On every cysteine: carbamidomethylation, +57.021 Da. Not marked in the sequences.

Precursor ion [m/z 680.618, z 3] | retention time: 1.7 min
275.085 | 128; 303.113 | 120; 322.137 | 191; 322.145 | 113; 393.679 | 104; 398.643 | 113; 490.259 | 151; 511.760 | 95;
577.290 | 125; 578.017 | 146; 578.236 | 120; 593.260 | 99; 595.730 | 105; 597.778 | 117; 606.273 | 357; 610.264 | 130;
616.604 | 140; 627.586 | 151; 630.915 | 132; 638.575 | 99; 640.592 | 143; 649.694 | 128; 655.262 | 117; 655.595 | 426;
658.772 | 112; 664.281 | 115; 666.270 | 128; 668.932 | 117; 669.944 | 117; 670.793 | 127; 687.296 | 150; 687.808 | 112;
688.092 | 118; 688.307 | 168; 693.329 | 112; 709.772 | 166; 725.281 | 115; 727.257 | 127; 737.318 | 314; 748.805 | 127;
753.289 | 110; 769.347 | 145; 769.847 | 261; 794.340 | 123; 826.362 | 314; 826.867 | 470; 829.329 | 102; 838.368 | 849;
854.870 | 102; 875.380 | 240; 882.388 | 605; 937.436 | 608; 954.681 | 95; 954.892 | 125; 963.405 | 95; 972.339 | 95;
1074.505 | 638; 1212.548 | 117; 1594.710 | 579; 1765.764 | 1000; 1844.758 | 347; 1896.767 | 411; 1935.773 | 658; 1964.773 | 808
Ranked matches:
1. NCNGGYYHHVTCSESVR (99%)
Molecular formula: C83H122N28O29S2
Theoretical neutral mass: 2038.8374 Da
Stretches of unproven order: E14-R17
Peak annotations: 275.085 [b2] | 490.259 [y4] | 577.290 [y5] | 597.778 [y10-NH3^2] | 606.273 [y10^2] | 687.808 [y11^2] | 688.307 [y11^2 13C] | 737.318 [y6] | 769.347 [y12^2] | 769.847 [y12^2 13C] | 826.362 [y14^2] | 826.867 [y14^2 13C] | 838.368 [y7] | 937.436 [y8] | 954.892 [y16-NH3^2] | 963.405 [y16^2] | 1074.505 [y9] | 1594.710 [y13] | 1765.764 [y15]

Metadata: Proteolysis: trypsin. Instrument: timsTOF Pro.